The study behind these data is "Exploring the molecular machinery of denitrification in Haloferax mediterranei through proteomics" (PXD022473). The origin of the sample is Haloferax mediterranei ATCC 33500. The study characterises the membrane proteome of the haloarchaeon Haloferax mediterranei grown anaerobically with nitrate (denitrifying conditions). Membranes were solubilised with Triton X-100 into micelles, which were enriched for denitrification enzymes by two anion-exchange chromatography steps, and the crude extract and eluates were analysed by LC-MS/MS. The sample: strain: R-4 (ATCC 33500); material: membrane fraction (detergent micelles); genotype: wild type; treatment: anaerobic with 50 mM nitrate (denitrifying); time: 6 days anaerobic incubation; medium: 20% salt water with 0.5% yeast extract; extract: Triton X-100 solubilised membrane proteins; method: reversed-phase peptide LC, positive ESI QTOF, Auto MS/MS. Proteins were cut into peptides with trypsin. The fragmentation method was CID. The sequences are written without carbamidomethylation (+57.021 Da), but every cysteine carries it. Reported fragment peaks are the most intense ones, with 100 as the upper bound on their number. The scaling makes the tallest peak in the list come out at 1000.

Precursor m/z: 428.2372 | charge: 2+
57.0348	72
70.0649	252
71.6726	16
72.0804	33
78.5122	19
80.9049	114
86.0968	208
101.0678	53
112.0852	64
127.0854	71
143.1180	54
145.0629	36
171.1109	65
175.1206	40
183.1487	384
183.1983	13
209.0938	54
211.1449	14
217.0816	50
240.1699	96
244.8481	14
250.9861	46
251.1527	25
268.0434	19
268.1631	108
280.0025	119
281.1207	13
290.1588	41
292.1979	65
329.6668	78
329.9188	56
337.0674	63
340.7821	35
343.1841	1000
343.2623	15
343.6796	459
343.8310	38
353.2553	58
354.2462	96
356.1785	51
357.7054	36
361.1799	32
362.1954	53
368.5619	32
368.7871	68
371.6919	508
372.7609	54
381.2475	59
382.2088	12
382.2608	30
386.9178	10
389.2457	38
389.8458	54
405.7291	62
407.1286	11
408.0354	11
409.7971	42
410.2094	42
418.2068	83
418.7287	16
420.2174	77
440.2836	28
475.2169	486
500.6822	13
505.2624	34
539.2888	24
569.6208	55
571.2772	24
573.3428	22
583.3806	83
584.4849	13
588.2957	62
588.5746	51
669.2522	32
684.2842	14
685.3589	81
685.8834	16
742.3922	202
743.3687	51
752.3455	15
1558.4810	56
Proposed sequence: IGPIGGADR (very high, 99%)
Modified residues: none
Formula: C36H62N12O12
Protein's organism: Haloferax mediterranei
Stretches of unproven order: A7-D8
Peak labels: 343.1841: y7++ | 371.6919: y8++ | 475.2169: y5+ | 183.1487: PI-CO internal | 70.0649: immonium P | 86.0968: immonium L/I | 742.3922: y8+ | 268.1631: b3+ | 240.1699: a3+ | 418.2068: y4+ | 685.3589: y7+ | 171.1109: b2+ | 112.0852: immonium R-NH3 | 588.2957: y6+ | 381.2475: b4+ | 353.2553: a4+ | 143.1180: a2+ | 175.1206: y1+ | 361.1799: y3+ | 571.2772: y6-NH3+ | 211.1449: PI internal